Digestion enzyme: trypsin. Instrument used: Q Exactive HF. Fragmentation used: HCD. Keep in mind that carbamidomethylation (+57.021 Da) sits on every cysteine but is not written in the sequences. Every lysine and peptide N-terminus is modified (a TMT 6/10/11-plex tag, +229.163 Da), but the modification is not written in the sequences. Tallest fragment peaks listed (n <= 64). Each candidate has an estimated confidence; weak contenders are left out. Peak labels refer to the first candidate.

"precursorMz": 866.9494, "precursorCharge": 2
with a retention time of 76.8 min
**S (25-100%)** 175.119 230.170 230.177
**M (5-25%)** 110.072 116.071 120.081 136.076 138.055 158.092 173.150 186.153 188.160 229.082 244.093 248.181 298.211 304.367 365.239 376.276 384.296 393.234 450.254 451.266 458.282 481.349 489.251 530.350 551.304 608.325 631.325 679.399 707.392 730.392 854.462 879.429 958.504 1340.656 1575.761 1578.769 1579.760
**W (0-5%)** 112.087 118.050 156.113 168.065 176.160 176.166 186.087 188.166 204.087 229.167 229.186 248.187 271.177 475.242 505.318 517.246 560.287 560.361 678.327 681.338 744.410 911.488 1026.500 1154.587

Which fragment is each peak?
y1+ = 175.119; y3+ = 451.266; y7+ = 879.429; y8+ = 1026.500; y12+ = 1340.656; b1+ = 393.234; b2+ = 450.254; b3+ = 551.304; b4+ = 608.325; b5+ = 707.392; b6+ = 854.462; b7+ = 911.488; y1-NH3+ = 158.092; y2-NH3+ = 271.177; a1+ = 365.239; a5+ = 679.399; imm R-NH3 = 112.087; imm F = 120.081; imm Y = 136.076; tag ion = 230.170

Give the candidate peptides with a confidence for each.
{"YGTGVFGQNEYLR": "almost certain"}

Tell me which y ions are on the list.
y1, y3, y7, y8 and y12.